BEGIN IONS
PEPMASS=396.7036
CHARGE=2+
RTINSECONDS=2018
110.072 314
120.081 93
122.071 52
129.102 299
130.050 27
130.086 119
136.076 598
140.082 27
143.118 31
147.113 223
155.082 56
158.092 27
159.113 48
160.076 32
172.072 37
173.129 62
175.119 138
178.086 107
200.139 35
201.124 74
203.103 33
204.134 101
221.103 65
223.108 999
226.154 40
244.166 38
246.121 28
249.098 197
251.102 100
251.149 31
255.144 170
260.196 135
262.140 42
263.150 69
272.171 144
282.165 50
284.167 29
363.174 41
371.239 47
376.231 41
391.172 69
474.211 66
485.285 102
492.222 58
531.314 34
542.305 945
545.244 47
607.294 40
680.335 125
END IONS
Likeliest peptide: SYGNVPR
Conf.: confident
Other possibilities: none
Modified residues: none; Precursor error: +0.1 ppm; Share of listed intensity explained: 53%; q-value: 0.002
Peak assignments:
| m/z | ion |
|---|---|
| 223.108 | a2 |
| 542.305 | y5 |
| 136.076 | immonium Y |
| 255.144 | y2-NH3 |
| 272.171 | y2 |
| 175.119 | y1 |
| 485.285 | y4 |
| 251.102 | b2 |
| 371.239 | y3 |
| 172.072 | int. GN |
| 158.092 | y1-NH3 |

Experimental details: The digesting enzyme was trypsin. Precursors were fragmented using HCD.